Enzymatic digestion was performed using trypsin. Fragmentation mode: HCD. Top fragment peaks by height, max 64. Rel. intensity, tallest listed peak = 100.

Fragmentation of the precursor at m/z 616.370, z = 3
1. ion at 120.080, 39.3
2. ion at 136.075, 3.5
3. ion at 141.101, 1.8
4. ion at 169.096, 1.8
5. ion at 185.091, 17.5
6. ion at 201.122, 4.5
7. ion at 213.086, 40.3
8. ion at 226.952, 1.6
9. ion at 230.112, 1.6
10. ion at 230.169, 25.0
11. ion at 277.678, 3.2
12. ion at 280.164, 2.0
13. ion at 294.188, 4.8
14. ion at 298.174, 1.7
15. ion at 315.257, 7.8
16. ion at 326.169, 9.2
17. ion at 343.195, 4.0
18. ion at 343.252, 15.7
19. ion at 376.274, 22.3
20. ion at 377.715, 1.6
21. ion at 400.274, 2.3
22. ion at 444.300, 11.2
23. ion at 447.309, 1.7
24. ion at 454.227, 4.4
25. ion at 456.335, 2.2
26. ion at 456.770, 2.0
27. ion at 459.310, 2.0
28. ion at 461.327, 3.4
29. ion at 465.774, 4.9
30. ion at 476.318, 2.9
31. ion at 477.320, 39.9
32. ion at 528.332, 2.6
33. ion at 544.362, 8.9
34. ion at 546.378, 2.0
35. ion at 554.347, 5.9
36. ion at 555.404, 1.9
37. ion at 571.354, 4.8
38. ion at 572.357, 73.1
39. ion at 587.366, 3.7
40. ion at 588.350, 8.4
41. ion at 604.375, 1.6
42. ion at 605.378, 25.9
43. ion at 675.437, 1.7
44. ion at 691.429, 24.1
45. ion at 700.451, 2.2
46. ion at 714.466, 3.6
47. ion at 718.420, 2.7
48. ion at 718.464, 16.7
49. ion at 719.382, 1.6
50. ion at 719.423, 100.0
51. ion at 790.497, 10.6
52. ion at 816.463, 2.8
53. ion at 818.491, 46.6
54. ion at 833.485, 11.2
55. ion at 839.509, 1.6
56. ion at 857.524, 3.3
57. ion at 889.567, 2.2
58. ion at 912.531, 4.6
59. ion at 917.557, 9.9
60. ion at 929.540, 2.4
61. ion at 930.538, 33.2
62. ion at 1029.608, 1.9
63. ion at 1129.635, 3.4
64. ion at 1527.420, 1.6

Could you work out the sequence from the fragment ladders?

A precursor at m/z 616.370 with charge 3+ means a neutral mass of 1846.088 Da.

From the C-terminus, the y series, with water plus one proton (19.018) as its origin:
y1 376.274: +357.256 = K(+229.16)
y2 477.320: +101.046 = T
y3 605.378: +128.058 = Q
y4 718.464: +113.086 = L/I
y5 833.485: +115.021 = D
y6 930.538: +97.053 = P
y7 1029.608: +99.070 = V
From the last y ion up to MH+: 817.49 = unidentified residues

b ions read from the N-terminal end; the starting point is a proton (1.007):
b1 343.252: +342.245 = L/I with the terminal +229.16
b2 444.300: +101.048 = T
b3 572.357: +128.057 = Q
b4 719.423: +147.066 = F
b5 818.491: +99.068 = V
b6 917.557: +99.066 = V
b8 1129.635: +212.078 = a gap, perhaps D + P

[+229.1629]-ITQFVVPDLQTK[+229.1629], calculated mass 1846.097 Da, is the peptide that was matched. Telling L from I takes more than these masses.

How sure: 99%
Assigned peaks: immonium F at 120.080 | internal PD-CO at 185.091 | internal PD at 213.086 | internal TQ at 230.112 | cleaved tag at 230.169 | y3-H2O^2 at 294.188 | a1 at 315.257 | internal PDL at 326.169 | internal LQT at 343.195 | b1 at 343.252 | y1 at 376.274 | b2 at 444.300 | internal PDLQ at 454.227 | y6-H2O^2 at 456.770 | y2-H2O at 459.310 | y6^2 at 465.774 | y2 at 477.320 | a3 at 544.362 | b3-H2O at 554.347 | b3 at 572.357 | y3-H2O at 587.366 | y3-NH3 at 588.350 | y3 at 605.378 | a4 at 691.429 | y4-H2O at 700.451 | y4 at 718.464 | b4 at 719.423 | a5 at 790.497 | y5-NH3 at 816.463 | b5 at 818.491 | y5 at 833.485 | a6 at 889.567 | y6-H2O at 912.531 | b6 at 917.557 | y6 at 930.538 | y7 at 1029.608 | b8 at 1129.635